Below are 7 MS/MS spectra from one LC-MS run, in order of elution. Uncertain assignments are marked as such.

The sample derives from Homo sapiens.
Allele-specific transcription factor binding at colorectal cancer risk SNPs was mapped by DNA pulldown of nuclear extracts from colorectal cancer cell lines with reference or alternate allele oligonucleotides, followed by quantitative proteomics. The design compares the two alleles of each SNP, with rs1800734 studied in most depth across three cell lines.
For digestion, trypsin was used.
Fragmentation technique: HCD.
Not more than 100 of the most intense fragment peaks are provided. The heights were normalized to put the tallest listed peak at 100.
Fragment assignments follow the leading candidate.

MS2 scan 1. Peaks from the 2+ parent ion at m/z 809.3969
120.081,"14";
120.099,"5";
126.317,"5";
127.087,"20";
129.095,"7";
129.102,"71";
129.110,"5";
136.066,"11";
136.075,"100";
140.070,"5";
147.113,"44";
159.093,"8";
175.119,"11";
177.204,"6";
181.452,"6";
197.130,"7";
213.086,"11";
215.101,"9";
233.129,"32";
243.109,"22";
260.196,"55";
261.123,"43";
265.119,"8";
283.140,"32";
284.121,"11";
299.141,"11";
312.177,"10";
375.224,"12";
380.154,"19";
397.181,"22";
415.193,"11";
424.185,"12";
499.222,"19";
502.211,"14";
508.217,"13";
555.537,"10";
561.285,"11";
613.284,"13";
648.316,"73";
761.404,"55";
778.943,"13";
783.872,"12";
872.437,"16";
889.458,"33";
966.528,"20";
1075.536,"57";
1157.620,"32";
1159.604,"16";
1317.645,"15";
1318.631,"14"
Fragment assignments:
147.113 → y1
260.196 → y2
375.224 → y3
561.285 → y5
648.316 → y6
761.404 → y7
889.458 → y8
1075.536 → y9
1317.645 → y11
415.193 → b3
129.102 → y1-18
872.437 → y8-17
283.140 → b2-18
284.121 → b2-17
397.181 → b3-18
613.284 → b10-18^2
243.109 → internal NQ
159.093 → imm(W)
Peptide call: [+43.0058]-EKNQWQLSADDLK
P(correct): 99%
Explained intensity: 52% | Residues whose order the peaks leave open: E1-K2, A9-D10

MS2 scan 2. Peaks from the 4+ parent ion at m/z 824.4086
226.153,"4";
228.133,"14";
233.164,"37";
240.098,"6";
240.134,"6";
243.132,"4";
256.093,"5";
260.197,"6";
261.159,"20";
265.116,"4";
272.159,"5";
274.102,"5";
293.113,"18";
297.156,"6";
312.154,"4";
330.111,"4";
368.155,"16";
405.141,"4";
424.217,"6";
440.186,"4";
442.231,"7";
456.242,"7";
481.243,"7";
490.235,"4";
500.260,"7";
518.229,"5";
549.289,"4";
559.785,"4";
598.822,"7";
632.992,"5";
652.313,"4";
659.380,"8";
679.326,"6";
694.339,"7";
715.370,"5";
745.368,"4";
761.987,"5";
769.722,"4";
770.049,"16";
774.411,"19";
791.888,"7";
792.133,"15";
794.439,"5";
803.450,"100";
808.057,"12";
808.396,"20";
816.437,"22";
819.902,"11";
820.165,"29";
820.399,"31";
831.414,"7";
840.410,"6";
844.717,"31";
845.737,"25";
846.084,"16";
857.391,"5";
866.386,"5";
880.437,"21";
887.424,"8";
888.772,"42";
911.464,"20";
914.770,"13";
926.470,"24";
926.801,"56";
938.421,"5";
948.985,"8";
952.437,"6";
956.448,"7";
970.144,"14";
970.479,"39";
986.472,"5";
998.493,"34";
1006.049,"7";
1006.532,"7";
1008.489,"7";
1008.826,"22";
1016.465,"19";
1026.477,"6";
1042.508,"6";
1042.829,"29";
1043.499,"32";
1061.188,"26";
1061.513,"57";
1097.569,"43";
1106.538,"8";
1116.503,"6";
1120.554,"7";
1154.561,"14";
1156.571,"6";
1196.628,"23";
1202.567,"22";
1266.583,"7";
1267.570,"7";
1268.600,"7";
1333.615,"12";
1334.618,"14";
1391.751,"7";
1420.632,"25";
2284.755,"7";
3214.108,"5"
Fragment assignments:
659.380 → y5
774.411 → y6
911.464 → y7
456.242 → y7^2
998.493 → y8
1097.569 → y9
549.289 → y9^2
1196.628 → y10
598.822 → y10^2
948.985 → y16^2
632.992 → y16^3
769.722 → y19^3
808.057 → y20^3
888.772 → y22^3
926.470 → y23^3
970.144 → y24^3
1008.489 → y25^3
1061.188 → y27^3
272.159 → b3
518.229 → b5
1202.567 → y20-18^2
490.235 → a5
819.902 → p-18^4
820.165 → p-17^4
256.093 → internal GTD-18
274.102 → internal GTD
405.141 → internal GTDM
808.396 → y20^3 13C
926.801 → y23^3 13C
970.479 → y24^3 13C
1008.826 → y25^3 13C
1061.513 → y27^3 13C
Peptide call: IGTDMLELDC[+57.0215]HITKDEQVVVSHDENLKR
P(correct): 99%
Explained intensity: 42% | Residues whose order the peaks leave open: G2-T3, E7-L8, C10-I12, T13-V18, E24-R28

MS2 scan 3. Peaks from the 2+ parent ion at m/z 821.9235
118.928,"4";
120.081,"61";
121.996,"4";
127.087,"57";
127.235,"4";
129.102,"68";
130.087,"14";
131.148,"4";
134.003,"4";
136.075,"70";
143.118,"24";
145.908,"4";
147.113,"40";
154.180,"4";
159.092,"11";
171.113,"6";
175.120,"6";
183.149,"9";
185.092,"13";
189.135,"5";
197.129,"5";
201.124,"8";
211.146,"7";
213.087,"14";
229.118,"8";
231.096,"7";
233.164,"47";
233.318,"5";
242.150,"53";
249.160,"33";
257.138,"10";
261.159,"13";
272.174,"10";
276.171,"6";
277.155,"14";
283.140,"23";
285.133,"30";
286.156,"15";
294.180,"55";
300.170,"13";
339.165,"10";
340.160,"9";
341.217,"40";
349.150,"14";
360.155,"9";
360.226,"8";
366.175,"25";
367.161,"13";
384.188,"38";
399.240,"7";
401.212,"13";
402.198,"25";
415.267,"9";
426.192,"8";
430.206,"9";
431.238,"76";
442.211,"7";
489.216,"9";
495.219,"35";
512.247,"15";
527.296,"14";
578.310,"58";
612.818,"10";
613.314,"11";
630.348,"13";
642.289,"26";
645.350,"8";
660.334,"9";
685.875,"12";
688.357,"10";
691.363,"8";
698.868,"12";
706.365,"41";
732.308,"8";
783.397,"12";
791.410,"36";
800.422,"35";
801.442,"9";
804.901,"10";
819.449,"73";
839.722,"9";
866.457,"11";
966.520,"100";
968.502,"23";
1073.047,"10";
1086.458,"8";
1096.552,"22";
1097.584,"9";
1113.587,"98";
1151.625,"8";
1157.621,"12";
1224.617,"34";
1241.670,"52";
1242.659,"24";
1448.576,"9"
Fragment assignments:
147.113 → y1
294.180 → y2
431.238 → y3
578.310 → y4
706.365 → y5
819.449 → y6
966.520 → y7
1113.587 → y8
231.096 → b2
402.198 → b3
129.102 → y1-18
130.087 → y1-17
276.171 → y2-18
277.155 → y2-17
1096.552 → y8-17
1224.617 → y9-17
612.818 → y9-17^2
213.087 → b2-18
384.188 → b3-18
512.247 → b4-18
233.164 → internal FL-28
242.150 → internal LQ
257.138 → internal FH-28
261.159 → internal FL
285.133 → internal FH
401.212 → internal TK[+43.0058]Q
120.081 → imm(F)
613.314 → y9-17^2 13C
Peptide call: ETK[+43.0058]QFFLQFHFK
P(correct): 65%
Competing matches: [+43.0058]-ETKQFFLQFHFK, probability 30%

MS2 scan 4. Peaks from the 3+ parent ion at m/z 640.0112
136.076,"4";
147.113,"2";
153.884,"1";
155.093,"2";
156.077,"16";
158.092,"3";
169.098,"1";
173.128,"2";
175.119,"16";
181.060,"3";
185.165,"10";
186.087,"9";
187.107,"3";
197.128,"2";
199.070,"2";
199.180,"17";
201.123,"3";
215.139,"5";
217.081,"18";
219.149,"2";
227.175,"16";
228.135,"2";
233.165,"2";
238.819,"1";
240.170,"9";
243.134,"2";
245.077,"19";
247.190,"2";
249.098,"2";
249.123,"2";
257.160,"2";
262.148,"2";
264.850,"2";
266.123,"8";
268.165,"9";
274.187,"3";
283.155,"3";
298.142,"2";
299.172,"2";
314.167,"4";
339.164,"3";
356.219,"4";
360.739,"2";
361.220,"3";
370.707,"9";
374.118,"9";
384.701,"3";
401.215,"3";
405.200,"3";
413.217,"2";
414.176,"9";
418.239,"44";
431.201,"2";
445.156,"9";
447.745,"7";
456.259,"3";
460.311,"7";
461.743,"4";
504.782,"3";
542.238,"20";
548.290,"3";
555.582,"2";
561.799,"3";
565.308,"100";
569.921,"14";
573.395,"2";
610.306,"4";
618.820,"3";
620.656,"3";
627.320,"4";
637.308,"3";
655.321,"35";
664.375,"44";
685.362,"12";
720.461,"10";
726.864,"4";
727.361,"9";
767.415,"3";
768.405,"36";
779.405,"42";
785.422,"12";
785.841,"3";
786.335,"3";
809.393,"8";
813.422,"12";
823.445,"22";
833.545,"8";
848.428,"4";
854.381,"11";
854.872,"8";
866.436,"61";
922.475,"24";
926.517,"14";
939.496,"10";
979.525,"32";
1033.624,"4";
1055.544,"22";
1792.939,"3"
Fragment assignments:
175.119 → y1
274.187 → y2
361.220 → y3
418.239 → y4
565.308 → y5
283.155 → y5^2
664.375 → y6
779.405 → y7
866.436 → y8
979.525 → y9
414.176 → b3
542.238 → b4
655.321 → b5
768.405 → b6
384.701 → b6^2
939.496 → b7
158.092 → y1-17
257.160 → y2-17
401.215 → y4-17
548.290 → y5-17
848.428 → y8-18
637.308 → b5-18
922.475 → b7-17
461.743 → b7-17^2
561.799 → b9-17^2
618.820 → b10-18^2
249.123 → a2
627.320 → a5
169.098 → internal SV-18
173.128 → internal LS-28
187.107 → internal SV
199.180 → internal LI-28
201.123 → internal LS
227.175 → internal LI
266.123 → internal HQ
Peptide call: FEHQLIK[+43.0058]LSDVFGSVR
P(correct): 99%
Explained intensity: 59% | Residues whose order the peaks leave open: F1-H3

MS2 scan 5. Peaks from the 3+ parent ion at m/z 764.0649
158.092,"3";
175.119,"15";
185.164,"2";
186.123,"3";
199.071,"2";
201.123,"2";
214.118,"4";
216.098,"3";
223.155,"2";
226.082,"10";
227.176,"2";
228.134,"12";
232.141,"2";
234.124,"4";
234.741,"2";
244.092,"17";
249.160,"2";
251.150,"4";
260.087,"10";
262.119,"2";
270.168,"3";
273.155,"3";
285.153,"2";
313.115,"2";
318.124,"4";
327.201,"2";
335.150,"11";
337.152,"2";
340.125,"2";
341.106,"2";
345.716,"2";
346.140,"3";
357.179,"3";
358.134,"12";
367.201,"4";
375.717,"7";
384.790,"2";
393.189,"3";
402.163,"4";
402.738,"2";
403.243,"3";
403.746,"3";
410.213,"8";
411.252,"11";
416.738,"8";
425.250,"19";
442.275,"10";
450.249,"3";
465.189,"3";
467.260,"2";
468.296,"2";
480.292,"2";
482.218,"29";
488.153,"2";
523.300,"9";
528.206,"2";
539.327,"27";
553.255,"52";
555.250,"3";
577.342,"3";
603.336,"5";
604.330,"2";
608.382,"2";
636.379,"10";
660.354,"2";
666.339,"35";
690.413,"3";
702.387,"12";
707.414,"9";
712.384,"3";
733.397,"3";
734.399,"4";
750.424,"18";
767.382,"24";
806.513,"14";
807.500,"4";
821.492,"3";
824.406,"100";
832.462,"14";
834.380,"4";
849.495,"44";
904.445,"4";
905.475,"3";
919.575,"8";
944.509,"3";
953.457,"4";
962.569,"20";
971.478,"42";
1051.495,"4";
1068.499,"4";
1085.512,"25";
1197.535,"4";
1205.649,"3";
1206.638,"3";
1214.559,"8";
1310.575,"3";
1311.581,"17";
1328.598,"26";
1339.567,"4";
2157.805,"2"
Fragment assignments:
175.119 → y1
335.150 → y2
482.218 → y3
553.255 → y4
666.339 → y5
767.382 → y6
824.406 → y7
971.478 → y8
1085.512 → y9
1214.559 → y10
1328.598 → y11
273.155 → b2
410.213 → b3
523.300 → b4
636.379 → b5
750.424 → b6
375.717 → b6^2
849.495 → b7
425.250 → b7^2
962.569 → b8
1205.649 → b10
603.336 → b10^2
660.354 → b11^2
158.092 → y1-17
318.124 → y2-17
465.189 → y3-17
953.457 → y8-18
1068.499 → y9-17
1197.535 → y10-17
1310.575 → y11-18
1311.581 → y11-17
393.189 → b3-17
733.397 → b6-17
367.201 → b6-17^2
832.462 → b7-17
416.738 → b7-17^2
821.492 → a7
186.123 → internal NV-28
214.118 → internal NV
216.098 → internal NE-28
223.155 → internal HL-28
226.082 → internal NE-18
227.176 → internal LL
228.134 → internal LN
234.124 → internal NF-28
244.092 → internal NE
251.150 → internal HL
262.119 → internal NF
327.201 → internal LNV
340.125 → internal NEN-18
357.179 → internal INE
358.134 → internal NEN
Peptide call: [+43.0058]-TKHLLNVINENFGTLAFC[+57.0215]R
P(correct): 99%
Explained intensity: 76% | Residues whose order the peaks leave open: T1-K2

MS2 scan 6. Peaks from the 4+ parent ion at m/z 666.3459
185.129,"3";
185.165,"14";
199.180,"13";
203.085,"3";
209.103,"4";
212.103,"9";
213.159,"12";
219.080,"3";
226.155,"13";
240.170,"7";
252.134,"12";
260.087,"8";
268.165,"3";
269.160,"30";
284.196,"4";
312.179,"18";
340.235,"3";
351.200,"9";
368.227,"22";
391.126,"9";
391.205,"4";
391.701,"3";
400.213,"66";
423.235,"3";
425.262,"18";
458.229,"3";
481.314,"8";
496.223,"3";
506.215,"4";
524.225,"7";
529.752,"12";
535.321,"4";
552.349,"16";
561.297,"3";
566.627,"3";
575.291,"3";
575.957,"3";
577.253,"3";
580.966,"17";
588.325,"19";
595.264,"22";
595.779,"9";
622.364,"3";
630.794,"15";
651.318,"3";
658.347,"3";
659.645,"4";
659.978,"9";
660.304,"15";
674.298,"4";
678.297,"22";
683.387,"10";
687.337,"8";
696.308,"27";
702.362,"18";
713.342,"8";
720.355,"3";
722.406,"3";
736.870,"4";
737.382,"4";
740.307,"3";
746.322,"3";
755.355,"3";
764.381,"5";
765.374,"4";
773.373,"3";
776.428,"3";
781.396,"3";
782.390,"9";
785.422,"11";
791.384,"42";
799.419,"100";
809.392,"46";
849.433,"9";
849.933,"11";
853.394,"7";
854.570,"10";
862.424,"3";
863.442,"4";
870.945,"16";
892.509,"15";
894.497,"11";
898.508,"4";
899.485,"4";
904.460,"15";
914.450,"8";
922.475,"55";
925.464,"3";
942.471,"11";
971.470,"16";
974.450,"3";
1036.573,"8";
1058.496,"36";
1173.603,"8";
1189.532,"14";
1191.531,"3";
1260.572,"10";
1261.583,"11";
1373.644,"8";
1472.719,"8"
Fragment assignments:
312.179 → y2
425.262 → y3
588.325 → y4
702.362 → y5
799.419 → y6
400.213 → y6^2
914.450 → y7
971.470 → y8
1058.496 → y9
529.752 → y9^2
1189.532 → y10
1260.572 → y11
630.794 → y11^2
1373.644 → y12
687.337 → y12^2
1472.719 → y13
736.870 → y13^2
870.945 → y15^2
580.966 → y15^3
524.225 → b4
595.264 → b5
696.308 → b6
809.392 → b7
922.475 → b8
782.390 → y6-17
391.701 → y6-17^2
862.424 → y15-17^2
506.215 → b4-18
577.253 → b5-18
678.297 → b6-18
791.384 → b7-18
904.460 → b8-18
1173.603 → b10-17
781.396 → a7
185.129 → internal LA
185.165 → internal VL-28
203.085 → internal AM
209.103 → internal AH
212.103 → internal PN
213.159 → internal VL
219.080 → internal MS
260.087 → internal SGD
269.160 → internal PK[+43.0058]
284.196 → internal VLA
368.227 → internal PK[+43.0058]V
391.126 → internal MSGD
423.235 → internal HATI
481.314 → internal IPK[+43.0058]V
552.349 → internal PK[+43.0058]VLA
683.387 → internal PK[+43.0058]VLAM
1261.583 → y11 13C
Peptide call: EWAHATIIPK[+43.0058]VLAMSGDPNYLHR
P(correct): 99%
Explained intensity: 74% | Residues whose order the peaks leave open: E1-H4, P9-K10, H22-R23

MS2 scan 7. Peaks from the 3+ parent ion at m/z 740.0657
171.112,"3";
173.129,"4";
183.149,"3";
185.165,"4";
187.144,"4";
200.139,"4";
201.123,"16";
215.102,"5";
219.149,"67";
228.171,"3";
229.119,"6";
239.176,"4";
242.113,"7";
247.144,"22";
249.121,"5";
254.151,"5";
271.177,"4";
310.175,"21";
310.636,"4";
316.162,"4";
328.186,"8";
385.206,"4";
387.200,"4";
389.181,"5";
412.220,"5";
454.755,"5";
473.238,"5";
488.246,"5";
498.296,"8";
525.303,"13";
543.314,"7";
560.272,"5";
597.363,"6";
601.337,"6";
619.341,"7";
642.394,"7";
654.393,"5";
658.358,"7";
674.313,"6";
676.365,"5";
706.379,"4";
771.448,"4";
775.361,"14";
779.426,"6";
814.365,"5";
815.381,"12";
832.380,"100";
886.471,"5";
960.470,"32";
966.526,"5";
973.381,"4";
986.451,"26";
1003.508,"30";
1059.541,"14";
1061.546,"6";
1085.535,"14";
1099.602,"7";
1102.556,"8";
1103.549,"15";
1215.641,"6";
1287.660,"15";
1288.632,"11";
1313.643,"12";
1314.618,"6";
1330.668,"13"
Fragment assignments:
310.175 → y2
473.238 → y3
560.272 → y4
674.313 → y5
775.361 → y6
832.380 → y7
1102.556 → y9
1215.641 → y10
1330.668 → y11
247.144 → b2
619.341 → b6
676.365 → b7
814.365 → y7-18
986.451 → y8-17
1085.535 → y9-17
1313.643 → y11-17
316.162 → b3-18
387.200 → b4-18
488.246 → b5-18
601.337 → b6-18
658.358 → b7-18
771.448 → b8-18
219.149 → a2
171.112 → internal LG
201.123 → internal DI-28
215.102 → internal VD
229.119 → internal DI
271.177 → internal VK[+43.0058]
328.186 → internal LVD
385.206 → internal GLVD
Peptide call: VFSATLGLVDIVK[+43.0058]GTNSYYK
P(correct): 99%
Explained intensity: 59% | Residues whose order the peaks leave open: V1-F2, S3-L6, L8-V9, V12-K13, Y19-K20